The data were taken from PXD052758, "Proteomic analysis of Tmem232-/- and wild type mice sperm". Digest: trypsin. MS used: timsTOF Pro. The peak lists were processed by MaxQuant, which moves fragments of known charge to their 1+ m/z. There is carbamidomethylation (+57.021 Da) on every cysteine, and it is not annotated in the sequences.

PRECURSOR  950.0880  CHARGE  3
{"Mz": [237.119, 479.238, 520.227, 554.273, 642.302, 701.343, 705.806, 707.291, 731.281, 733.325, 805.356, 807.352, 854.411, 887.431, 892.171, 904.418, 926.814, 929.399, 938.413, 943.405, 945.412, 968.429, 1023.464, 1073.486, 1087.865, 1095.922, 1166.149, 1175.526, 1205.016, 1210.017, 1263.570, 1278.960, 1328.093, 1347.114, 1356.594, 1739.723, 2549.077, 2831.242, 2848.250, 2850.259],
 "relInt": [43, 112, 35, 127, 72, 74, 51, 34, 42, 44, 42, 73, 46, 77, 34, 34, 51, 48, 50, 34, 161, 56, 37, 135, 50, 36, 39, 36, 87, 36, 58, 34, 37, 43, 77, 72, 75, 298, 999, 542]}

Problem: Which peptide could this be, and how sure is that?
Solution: HGQGVYYYVNNDTYTGEWFNHQR
Chance of being right: 0.99
Next best: -

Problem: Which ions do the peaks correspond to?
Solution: 479.238 is b_5, 554.273 is y_4, 642.302 is b_6, 701.343 is y_5, 705.806 is b_12^2, 805.356 is b_7, 887.431 is y_6, 968.429 is b_8, 1073.486 is y_8, 1205.016 is b_20^2, 1263.570 is y_20^2, 1347.114 is y_22-H2O^2, 2848.250 is precursor

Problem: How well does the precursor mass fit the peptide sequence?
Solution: The calculated m/z comes out at 950.0881, for an error of -0.1 ppm.

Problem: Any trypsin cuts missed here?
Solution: There are none.

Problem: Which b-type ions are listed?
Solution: b5, b6, b7, b8, b12 and b20.

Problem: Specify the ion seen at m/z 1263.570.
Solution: For m/z 1263.570, the assignment is y_20^2: the last 20 residues (GVYYYVNNDTYTGEWFNHQR), charge 2+.